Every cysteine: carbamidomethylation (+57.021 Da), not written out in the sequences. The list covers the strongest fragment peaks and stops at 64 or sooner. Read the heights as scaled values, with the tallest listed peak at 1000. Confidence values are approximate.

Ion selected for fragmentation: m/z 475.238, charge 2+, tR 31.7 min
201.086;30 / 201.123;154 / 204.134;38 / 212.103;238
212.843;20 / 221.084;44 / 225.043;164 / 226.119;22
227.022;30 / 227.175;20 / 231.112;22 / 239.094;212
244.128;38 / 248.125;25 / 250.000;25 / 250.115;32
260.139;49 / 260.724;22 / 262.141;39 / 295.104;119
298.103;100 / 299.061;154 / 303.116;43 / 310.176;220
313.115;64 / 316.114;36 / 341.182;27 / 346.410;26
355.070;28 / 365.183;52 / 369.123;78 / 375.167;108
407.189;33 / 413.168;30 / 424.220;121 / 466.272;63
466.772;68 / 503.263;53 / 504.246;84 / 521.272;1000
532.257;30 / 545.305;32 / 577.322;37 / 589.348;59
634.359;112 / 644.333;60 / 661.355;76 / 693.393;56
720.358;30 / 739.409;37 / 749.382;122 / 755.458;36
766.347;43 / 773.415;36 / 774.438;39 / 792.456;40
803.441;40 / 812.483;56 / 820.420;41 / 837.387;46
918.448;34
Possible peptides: {"EADLPNYK": "99%"}
Formula: C42H64N10O15
Matched intensity: 43%
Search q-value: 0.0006
Species: Homo sapiens
Observed mass: 948.461 Da
Residues the ladder does not order: Y7-K8
Assignments: b2 = 201.09 | b3-H2O = 298.10 | y2 = 310.18 | b3 = 316.11 | int. PNY = 375.17 | y3-NH3 = 407.19 | y3 = 424.22 | y4-H2O = 503.26 | y4-NH3 = 504.25 | y4 = 521.27 | y5 = 634.36 | y6 = 749.38 | y7 = 820.42

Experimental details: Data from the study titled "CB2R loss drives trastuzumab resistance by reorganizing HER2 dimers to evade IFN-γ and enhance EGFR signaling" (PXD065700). Sample origin: Homo sapiens. Sample conditions: strain: HEK293T; material: cells; genotype: HER2 and HA-CB2R overexpression. Digestion was done with trypsin. The instrument in this experiment was Q Exactive; ions were fragmented by HCD.